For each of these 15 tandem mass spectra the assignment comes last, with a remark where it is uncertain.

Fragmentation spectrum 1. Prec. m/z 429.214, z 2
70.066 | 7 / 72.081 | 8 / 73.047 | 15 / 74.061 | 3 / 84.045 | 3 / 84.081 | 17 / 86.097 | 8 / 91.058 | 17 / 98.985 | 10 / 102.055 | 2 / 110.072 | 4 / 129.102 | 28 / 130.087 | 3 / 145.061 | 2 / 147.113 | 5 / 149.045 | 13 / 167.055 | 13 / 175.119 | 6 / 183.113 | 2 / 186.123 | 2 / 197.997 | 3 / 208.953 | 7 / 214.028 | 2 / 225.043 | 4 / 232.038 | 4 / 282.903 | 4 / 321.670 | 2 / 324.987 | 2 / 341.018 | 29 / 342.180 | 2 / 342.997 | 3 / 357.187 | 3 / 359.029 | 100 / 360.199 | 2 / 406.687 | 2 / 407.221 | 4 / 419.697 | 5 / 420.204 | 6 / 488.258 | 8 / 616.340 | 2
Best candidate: SGAT(-h2o)AGAAGGR (outside chance, 35%)
Ion assignments: {"y1": 175.119, "y4": 360.199, "y6": 488.258, "y8^2+": 321.670, "y9^2+": 357.187, "b2": 145.061}

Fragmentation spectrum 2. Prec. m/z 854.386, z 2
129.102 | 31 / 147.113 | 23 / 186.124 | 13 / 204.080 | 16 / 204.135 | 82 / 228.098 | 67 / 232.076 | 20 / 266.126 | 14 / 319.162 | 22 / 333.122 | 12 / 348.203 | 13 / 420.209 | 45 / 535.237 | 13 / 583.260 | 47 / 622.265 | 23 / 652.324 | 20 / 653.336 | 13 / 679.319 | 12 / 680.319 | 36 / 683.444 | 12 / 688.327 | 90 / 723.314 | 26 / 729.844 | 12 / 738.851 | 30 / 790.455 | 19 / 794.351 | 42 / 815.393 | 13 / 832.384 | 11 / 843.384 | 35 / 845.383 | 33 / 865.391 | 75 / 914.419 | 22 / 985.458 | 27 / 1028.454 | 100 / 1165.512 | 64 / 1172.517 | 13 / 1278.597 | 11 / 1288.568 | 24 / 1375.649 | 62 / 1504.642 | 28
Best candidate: GC(pam)TPLHYAATSDTDGK (favoured, 75%)
Ion assignments: {"y1": 147.113, "y2": 204.135, "y3": 319.162, "y4": 420.209, "y5": 535.237, "y6": 622.265, "y7": 723.314, "y8": 794.351, "y9": 865.391, "y10": 1028.454, "y11": 1165.512, "y11^2+": 583.260, "y12": 1278.597, "y13": 1375.649, "y13^2+": 688.327, "y14^2+": 738.851, "b2": 232.076, "b3": 333.122, "b6": 680.319, "b7": 843.384, "b8": 914.419, "b9": 985.458, "b12": 1288.568, "b14": 1504.642, "y1-H2O": 129.102, "y2-H2O": 186.124, "y13-H2O^2+": 679.319, "y14-H2O^2+": 729.844, "a2": 204.080, "a6": 652.324, "a7": 815.393, "prec-H2O^2+": 845.383, "PLH internal": 348.203, "PLHYAA internal": 653.336}

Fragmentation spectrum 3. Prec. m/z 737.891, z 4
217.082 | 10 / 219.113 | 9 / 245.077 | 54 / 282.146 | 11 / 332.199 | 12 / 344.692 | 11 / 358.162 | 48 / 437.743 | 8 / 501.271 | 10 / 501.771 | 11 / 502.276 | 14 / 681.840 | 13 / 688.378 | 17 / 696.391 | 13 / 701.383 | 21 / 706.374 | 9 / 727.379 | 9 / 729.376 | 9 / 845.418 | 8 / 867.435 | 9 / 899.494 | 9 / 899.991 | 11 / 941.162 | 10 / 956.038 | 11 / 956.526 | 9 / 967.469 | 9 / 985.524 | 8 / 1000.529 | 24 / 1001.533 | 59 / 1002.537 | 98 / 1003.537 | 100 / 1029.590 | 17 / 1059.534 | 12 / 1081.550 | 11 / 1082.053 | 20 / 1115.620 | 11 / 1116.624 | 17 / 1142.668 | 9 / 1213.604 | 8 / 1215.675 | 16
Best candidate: KPLPDHVSIVEPKDEILPTTPISEQK, carrying a calcium ion in place of two protons (+37.947 Da) at an undetermined site (uncertain, 40%)
Ion assignments: {"y6": 701.383, "y9": 1000.529, "y15^2+": 867.435, "y19^2+": 1081.550, "b6": 688.378, "b6^2+": 344.692, "b8^2+": 437.743, "b11": 1215.675, "y19^2+ isotope": 1082.053}

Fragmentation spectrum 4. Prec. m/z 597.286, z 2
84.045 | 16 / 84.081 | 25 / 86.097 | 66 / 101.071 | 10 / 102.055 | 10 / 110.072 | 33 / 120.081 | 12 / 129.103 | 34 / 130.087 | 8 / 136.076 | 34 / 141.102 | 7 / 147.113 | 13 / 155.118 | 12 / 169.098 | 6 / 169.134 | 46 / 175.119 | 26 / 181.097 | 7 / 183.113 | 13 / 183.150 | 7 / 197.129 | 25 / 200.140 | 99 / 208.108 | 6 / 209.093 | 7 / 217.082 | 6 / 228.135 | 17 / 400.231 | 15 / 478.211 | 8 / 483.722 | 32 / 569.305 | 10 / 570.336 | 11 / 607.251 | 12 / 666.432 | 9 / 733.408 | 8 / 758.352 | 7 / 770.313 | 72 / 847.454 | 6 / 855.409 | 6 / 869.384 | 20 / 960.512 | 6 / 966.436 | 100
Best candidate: NIPVYEC(pam)ER (favoured, 75%)
Ion assignments: {"y1": 175.119, "y3": 478.211, "y4": 607.251, "y5": 770.313, "y6": 869.384, "y7": 966.436, "y7^2+": 483.722, "b2": 228.135, "b5-H2O": 569.305, "a2": 200.140, "PV-CO internal": 169.134, "PV internal": 197.129, "Imm-E-H2O": 84.045, "Imm-L/I": 86.097, "Imm-E": 102.055, "Imm-Y": 136.076}

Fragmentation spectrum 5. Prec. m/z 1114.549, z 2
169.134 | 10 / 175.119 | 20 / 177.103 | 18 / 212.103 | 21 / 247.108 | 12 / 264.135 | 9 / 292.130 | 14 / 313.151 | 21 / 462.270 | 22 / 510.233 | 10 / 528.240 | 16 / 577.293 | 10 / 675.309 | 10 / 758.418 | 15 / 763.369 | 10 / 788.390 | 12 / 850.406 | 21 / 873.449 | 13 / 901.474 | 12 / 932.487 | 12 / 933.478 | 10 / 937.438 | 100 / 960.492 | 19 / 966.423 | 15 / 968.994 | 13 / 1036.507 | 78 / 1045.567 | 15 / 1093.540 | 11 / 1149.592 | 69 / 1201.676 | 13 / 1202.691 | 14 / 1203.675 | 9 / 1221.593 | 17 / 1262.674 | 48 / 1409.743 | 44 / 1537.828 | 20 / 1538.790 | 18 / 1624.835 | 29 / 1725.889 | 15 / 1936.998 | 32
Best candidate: (cam)-FSPNTSQFLLVSSWDTSVR (favoured, 70%)
Ion assignments: {"y1": 175.119, "y4": 462.270, "y5": 577.293, "y6": 763.369, "y7": 850.406, "y8": 937.438, "y9": 1036.507, "y10": 1149.592, "y11": 1262.674, "y12": 1409.743, "y14": 1624.835, "y15": 1725.889, "y17^2+": 968.994, "b2": 292.130, "a1": 177.103, "a2": 264.135, "PN internal": 212.103, "PNT internal": 313.151, "PNTSQ internal": 528.240, "PNTSQF internal": 675.309}

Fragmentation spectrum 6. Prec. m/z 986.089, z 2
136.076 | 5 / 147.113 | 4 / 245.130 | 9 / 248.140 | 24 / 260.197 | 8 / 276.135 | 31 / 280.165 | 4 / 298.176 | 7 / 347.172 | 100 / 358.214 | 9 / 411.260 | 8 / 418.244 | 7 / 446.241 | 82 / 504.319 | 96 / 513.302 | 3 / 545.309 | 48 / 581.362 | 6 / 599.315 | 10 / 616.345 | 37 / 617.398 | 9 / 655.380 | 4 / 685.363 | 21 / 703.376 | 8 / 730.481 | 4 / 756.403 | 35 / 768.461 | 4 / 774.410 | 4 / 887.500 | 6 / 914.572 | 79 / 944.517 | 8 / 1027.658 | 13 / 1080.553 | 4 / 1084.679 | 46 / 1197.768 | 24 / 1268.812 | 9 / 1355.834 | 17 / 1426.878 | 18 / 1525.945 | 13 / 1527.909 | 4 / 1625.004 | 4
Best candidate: (cam)-AFAVVASALGIPSLLPFLK (favoured, 75%)
Ion assignments: {"y1": 147.113, "y2": 260.197, "y4": 504.319, "y5": 617.398, "y6": 730.481, "y8": 914.572, "y9": 1027.658, "y10": 1084.679, "y11": 1197.768, "y12": 1268.812, "y13": 1355.834, "y14": 1426.878, "y15": 1525.945, "y16": 1625.004, "b2": 276.135, "b3": 347.172, "b4": 446.241, "b5": 545.309, "b6": 616.345, "b7": 703.376, "b8": 774.410, "b9": 887.500, "b10": 944.517, "b7-H2O": 685.363, "b8-H2O": 756.403, "a2": 248.140, "a4": 418.244, "PF internal": 245.130, "IPS-H2O internal": 280.165, "IPS internal": 298.176, "LPF internal": 358.214, "IPSL internal": 411.260, "PSLLPF internal": 655.380}

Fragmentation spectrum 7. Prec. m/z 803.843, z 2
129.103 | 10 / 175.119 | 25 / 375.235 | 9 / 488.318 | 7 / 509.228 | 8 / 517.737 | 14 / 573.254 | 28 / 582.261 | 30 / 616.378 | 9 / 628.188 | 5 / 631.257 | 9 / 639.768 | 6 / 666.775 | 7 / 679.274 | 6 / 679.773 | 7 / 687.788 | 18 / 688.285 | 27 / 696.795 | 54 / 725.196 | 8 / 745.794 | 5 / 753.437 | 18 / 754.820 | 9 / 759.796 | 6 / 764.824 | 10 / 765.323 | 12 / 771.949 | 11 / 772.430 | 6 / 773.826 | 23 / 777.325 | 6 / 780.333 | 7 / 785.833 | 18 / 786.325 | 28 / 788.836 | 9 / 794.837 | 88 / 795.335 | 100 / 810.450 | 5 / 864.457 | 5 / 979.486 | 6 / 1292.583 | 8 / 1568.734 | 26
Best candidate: unassigned

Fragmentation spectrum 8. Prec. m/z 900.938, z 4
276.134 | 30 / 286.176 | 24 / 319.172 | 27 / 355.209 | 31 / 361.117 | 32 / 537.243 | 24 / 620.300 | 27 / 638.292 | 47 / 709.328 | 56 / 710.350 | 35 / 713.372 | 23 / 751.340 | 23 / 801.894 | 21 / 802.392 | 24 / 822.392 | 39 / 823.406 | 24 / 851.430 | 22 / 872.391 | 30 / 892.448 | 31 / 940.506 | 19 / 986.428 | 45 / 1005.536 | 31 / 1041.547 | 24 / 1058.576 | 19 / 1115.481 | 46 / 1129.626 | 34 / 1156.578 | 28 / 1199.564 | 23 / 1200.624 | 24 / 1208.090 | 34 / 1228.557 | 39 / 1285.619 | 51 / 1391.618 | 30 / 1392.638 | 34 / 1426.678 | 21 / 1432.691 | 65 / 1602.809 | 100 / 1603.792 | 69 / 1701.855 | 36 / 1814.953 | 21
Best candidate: FQSSAVMALQEAC(cam)EAYLVGLFEDTNLC(pam)AIHAK (uncertain, 40%)
Ion assignments: {"y3": 355.209, "y6": 713.372, "y8": 940.506, "y9": 1041.547, "y10": 1156.578, "y11": 1285.619, "y12": 1432.691, "y14": 1602.809, "y14^2+": 801.894, "y15": 1701.855, "y15^2+": 851.430, "y16": 1814.953, "b2": 276.134, "b6": 620.300, "b7": 751.340, "b8": 822.392, "EAC(cam) internal": 361.117, "y14^2+ isotope": 802.392}

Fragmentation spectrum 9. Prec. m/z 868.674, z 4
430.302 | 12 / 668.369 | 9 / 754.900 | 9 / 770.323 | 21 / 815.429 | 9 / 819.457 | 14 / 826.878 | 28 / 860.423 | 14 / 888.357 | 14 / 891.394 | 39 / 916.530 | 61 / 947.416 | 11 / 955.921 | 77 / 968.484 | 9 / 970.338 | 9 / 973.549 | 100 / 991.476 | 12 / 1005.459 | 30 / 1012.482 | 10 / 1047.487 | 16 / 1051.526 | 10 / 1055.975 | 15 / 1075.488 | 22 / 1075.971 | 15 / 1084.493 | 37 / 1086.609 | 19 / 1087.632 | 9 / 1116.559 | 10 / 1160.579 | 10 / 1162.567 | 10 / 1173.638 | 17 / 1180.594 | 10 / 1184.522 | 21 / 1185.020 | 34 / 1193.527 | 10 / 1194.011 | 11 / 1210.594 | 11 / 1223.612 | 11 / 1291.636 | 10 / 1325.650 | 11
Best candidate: YD(-h2o)HQAEEDLRNWIEEVTGMSIGPNFQLGLK (outside chance, 15%) / YDHQAEED(-h2o)LRNWIEEVTGMSIGPNFQLGLK (outside chance, 15%) / YDHQAE(-h2o)EDLRNWIEEVTGMSIGPNFQLGLK (outside chance, 5%) / YDHQAEE(-h2o)DLRNWIEEVTGMSIGPNFQLGLK (outside chance, 5%)
Ion assignments for the first candidate: {"y4": 430.302, "y7": 819.457, "y8": 916.530, "y9": 973.549, "y10": 1086.609, "b8": 970.338, "b12^2+": 770.323, "b13^2+": 826.878, "b14^2+": 891.394, "b15^2+": 955.921, "b16^2+": 1005.459, "b17^2+": 1055.975, "b18^2+": 1084.493, "b20^2+": 1193.527, "y19-NH3^2+": 1051.526, "b15-NH3^2+": 947.416, "b18-H2O^2+": 1075.488, "b18-NH3^2+": 1075.971, "b20-H2O^2+": 1184.522, "b20-NH3^2+": 1185.020}

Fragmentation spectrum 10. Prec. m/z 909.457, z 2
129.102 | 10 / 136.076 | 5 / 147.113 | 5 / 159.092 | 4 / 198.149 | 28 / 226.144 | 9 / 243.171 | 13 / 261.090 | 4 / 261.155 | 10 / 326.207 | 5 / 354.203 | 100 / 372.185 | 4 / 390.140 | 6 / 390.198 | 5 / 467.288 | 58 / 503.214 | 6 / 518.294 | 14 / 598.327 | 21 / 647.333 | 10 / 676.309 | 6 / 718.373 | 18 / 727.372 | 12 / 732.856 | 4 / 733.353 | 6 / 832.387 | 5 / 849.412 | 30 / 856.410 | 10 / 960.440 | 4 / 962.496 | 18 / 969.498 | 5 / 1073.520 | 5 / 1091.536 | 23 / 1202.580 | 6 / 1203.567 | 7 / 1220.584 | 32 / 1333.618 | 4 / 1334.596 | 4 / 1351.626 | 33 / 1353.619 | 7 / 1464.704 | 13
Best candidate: LIQ(-nh3)LM(ox)EEIMAEKENK (favoured, 70%)
Ion assignments: {"y1": 147.113, "y2": 261.155, "y3": 390.198, "y4": 518.294, "y5": 647.333, "y6": 718.373, "y7": 849.412, "y8": 962.496, "y9": 1091.536, "y10": 1220.584, "b5": 598.327, "b6": 727.372, "b7": 856.410, "b8": 969.498, "y1-H2O": 129.102, "y3-H2O": 372.185, "y7-NH3": 832.387, "y9-H2O": 1073.520, "y10-H2O": 1202.580, "y10-NH3": 1203.567, "EEIM internal": 503.214}

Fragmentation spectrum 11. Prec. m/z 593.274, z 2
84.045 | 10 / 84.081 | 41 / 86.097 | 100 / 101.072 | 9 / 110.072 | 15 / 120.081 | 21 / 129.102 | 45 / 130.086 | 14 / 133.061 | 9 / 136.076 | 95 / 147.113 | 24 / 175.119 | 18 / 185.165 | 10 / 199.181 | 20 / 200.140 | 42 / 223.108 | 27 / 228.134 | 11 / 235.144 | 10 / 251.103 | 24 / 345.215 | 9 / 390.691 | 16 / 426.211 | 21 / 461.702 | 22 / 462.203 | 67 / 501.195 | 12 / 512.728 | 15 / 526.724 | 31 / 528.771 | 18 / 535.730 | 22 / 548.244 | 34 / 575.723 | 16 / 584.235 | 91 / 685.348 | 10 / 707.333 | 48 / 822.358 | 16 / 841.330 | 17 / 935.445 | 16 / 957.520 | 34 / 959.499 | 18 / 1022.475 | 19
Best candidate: YSLDPENPTK plus a sodium ion in place of a proton (+21.982 Da), site not determined (probable, 90%)
Taxon: Homo sapiens
Ion assignments: {"y1": 147.113, "y3": 345.215, "y6": 707.333, "y7": 822.358, "y8": 935.445, "y9": 1022.475, "b2": 251.103, "b7": 841.330, "y1-H2O": 129.102, "y1-NH3": 130.086, "a2": 223.108, "Imm-K-NH3": 84.081, "Imm-L/I": 86.097, "Imm-Y": 136.076}

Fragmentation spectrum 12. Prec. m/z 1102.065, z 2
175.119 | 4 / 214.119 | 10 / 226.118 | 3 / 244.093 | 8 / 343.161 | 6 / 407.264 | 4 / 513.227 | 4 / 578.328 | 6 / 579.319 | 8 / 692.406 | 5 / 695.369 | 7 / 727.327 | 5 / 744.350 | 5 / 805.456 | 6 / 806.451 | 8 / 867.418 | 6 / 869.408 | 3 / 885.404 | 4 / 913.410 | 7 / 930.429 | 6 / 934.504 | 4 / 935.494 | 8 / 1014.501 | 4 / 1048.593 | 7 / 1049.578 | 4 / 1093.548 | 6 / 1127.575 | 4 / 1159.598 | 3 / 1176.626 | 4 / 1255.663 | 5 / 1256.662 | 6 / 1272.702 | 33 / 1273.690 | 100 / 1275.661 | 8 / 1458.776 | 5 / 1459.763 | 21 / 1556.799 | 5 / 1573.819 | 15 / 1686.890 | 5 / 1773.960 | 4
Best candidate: VNESSLNWPQLENIGN(deam)FIK (probable, 85%) / VNESSLNWPQLEN(deam)IGNFIK (outside chance, 5%)
Elemental formula: C99H151N25O32; Calculated mass: 2202.0957 Da; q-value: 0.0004; Taxon: Homo sapiens
Ion assignments for the first candidate: {"y3": 407.264, "y5": 579.319, "y6": 692.406, "y7": 806.451, "y8": 935.494, "y10": 1176.626, "y11": 1273.690, "y12": 1459.763, "y13": 1573.819, "y14": 1686.890, "b2": 214.119, "b3": 343.161, "b7": 744.350, "b8": 930.429, "y10-NH3": 1159.598, "y11-H2O": 1255.663, "y11-NH3": 1256.662, "y13-NH3": 1556.799, "b7-NH3": 727.327, "b8-NH3": 913.410, "prec-NH3^2+": 1093.548, "PQ internal": 226.118, "NE internal": 244.093}

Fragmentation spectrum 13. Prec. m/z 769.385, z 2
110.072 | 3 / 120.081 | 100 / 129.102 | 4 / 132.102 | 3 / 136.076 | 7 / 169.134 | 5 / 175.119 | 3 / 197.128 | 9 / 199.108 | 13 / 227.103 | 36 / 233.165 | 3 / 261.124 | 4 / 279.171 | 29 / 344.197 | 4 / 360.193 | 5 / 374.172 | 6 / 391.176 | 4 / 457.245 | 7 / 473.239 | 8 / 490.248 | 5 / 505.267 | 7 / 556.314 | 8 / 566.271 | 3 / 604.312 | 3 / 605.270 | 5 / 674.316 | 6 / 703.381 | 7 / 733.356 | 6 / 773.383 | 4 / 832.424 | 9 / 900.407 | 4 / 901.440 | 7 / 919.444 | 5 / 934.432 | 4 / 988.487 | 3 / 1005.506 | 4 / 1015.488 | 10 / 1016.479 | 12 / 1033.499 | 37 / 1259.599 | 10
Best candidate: VPYPVFESNPEFL (secure, 99%)
Elemental formula: C75H104N14O21; Calculated mass: 1536.7500 Da; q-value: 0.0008; Taxon: Homo sapiens; Cleavage: one end was not made by the enzyme
Ion assignments: {"y1": 132.102, "y2": 279.171, "y4": 505.267, "b2": 197.128, "b3": 360.193, "b4": 457.245, "b5": 556.314, "b6": 703.381, "b7": 832.424, "b9": 1033.499, "b11": 1259.599, "b8-H2O": 901.440, "b9-H2O": 1015.488, "b9-NH3": 1016.479, "a2": 169.134, "a9": 1005.506, "PE-CO internal": 199.108, "PE internal": 227.103, "PY internal": 261.124, "PVF internal": 344.197, "PEF internal": 374.172, "PVFE internal": 473.239, "PYPVF internal": 604.312, "PVFESN internal": 674.316, "PYPVFE internal": 733.356, "Imm-F": 120.081, "Imm-Y": 136.076}

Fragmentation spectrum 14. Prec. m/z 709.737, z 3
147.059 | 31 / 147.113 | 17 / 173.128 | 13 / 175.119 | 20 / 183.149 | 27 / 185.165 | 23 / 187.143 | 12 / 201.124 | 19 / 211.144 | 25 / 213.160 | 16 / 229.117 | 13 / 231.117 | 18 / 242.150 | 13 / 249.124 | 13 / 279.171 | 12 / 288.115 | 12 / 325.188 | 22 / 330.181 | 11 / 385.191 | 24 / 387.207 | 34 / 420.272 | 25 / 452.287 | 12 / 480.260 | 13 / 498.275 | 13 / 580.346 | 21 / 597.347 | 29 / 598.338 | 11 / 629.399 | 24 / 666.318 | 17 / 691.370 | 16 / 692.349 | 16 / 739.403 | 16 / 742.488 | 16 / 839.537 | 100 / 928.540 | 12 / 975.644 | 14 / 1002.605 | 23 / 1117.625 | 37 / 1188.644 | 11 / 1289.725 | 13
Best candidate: VLC(pam)PIIQTADYPINLAAIK (probable, 90%)
Elemental formula: C98H163N23O27S; Calculated mass: 2126.1809 Da; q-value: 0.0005
Ion assignments: {"y1": 147.113, "y6": 629.399, "y7": 742.488, "y8": 839.537, "y8^2+": 420.272, "y9": 1002.605, "y10": 1117.625, "b2": 213.160, "b3": 387.207, "b5": 597.347, "a2": 185.165, "PI-CO internal": 183.149, "PI internal": 211.144, "IQ internal": 242.150, "PIN internal": 325.188, "LC(pam)P internal": 385.191, "PIIQ internal": 452.287, "LC(pam)PI internal": 498.275, "PINLAA internal": 580.346}

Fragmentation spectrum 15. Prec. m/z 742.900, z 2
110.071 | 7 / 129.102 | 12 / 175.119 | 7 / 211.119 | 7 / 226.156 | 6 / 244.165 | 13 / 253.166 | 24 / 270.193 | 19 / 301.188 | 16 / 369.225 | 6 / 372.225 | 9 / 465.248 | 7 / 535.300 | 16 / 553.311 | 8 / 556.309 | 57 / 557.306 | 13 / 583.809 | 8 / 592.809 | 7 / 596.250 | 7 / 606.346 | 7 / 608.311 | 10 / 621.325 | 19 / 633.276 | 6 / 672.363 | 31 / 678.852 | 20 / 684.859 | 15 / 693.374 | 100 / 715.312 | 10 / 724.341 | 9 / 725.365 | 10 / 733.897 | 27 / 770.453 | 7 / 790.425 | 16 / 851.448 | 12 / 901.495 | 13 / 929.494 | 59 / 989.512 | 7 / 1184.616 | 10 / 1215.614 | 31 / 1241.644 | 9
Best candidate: LRPEAQPHPSAGPK (secure, 99%)
Elemental formula: C65H105N21O19; Calculated mass: 1483.7896 Da; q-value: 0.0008; Taxon: Homo sapiens
Ion assignments: {"y2": 244.165, "y3": 301.188, "y4": 372.225, "y6": 556.309, "y7": 693.374, "y8": 790.425, "y10": 989.512, "y12": 1215.614, "y12^2+": 608.311, "b2": 270.193, "b8": 929.494, "b8^2+": 465.248, "b11": 1184.616, "b11^2+": 592.809, "b12": 1241.644, "b12^2+": 621.325, "y1-H2O": 129.102, "y2-H2O": 226.156, "b2-NH3": 253.166, "b11-H2O^2+": 583.809, "a8": 901.495, "prec-H2O^2+": 733.897, "Imm-H": 110.071}

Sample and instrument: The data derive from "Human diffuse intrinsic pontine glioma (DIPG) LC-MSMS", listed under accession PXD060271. The origin of the sample is Homo sapiens. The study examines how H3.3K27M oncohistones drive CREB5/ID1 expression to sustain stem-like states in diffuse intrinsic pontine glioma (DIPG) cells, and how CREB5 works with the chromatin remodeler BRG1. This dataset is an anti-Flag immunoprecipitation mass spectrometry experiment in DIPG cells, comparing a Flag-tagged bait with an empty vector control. Recorded for this sample: material: cells; extract: anti-Flag immunoprecipitation. Digestion was done with trypsin. Mass spectrometer: Q Exactive HF. Fragmentation method: HCD.